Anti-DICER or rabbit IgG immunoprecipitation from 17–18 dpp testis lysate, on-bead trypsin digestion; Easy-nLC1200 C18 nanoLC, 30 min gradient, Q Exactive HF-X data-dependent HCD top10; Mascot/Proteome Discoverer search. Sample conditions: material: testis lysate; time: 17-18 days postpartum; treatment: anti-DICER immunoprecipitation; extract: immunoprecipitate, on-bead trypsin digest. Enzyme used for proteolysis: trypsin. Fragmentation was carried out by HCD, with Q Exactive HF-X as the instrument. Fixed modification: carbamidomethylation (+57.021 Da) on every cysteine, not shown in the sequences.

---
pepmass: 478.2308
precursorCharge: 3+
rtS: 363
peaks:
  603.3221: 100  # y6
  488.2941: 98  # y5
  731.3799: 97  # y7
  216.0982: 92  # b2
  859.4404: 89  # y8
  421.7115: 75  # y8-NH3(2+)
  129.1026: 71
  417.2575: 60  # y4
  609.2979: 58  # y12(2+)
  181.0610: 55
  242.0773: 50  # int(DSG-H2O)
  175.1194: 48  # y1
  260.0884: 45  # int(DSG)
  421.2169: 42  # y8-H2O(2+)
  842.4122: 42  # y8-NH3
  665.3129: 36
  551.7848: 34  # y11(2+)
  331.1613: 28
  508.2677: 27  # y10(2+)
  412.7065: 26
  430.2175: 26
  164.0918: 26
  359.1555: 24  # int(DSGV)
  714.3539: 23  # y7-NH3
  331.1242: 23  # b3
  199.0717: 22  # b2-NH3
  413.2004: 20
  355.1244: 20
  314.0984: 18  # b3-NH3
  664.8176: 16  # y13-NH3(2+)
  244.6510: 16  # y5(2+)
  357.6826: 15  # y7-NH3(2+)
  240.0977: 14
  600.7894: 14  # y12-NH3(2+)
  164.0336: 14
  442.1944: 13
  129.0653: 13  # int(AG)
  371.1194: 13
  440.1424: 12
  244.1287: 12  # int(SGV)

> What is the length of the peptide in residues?
It contains 14 residues.

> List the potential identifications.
{"SQDSGVQQDAGGKR": "99%"}

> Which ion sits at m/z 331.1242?
The ion at m/z 331.1242 is b3, corresponding to the first 3 residues (SQD), charge 1+.

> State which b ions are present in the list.
b2 and b3.